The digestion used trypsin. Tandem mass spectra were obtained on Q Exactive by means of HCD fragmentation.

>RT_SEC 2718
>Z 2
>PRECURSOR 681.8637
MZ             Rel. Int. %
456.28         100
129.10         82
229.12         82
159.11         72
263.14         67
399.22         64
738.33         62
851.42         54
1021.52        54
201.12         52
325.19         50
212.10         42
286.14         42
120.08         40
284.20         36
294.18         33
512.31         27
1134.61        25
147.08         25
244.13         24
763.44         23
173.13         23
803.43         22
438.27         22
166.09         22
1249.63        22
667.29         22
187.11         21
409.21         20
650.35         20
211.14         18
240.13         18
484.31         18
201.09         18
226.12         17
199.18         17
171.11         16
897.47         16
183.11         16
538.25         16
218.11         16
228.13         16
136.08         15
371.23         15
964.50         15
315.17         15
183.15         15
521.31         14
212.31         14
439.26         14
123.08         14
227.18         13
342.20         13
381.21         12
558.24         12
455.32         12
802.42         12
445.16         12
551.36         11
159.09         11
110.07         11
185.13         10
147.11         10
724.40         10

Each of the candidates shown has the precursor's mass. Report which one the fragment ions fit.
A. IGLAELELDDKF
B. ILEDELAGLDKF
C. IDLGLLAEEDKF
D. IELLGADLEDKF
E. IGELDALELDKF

It's C: IDLGLLAEEDKF. Compare the matched b and y ions: 6 for A, 7 for B, 15 for C, 5 for D and 5 for E.

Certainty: very strong
Annotated peaks:
mz,ion
166.09,y(1)
294.18,y(2)
409.21,y(3)
538.25,y(4)
667.29,y(5)
738.33,y(6)
851.42,y(7)
964.50,y(8)
1021.52,y(9)
1134.61,y(10)
1249.63,y(11)
229.12,b(2)
342.20,b(3)
399.22,b(4)
512.31,b(5)
381.21,b(4)-H2O
201.12,a(2)
371.23,a(4)
484.31,a(5)
284.20,internal LGL
286.14,internal DLG
445.16,internal AEED
120.08,F immonium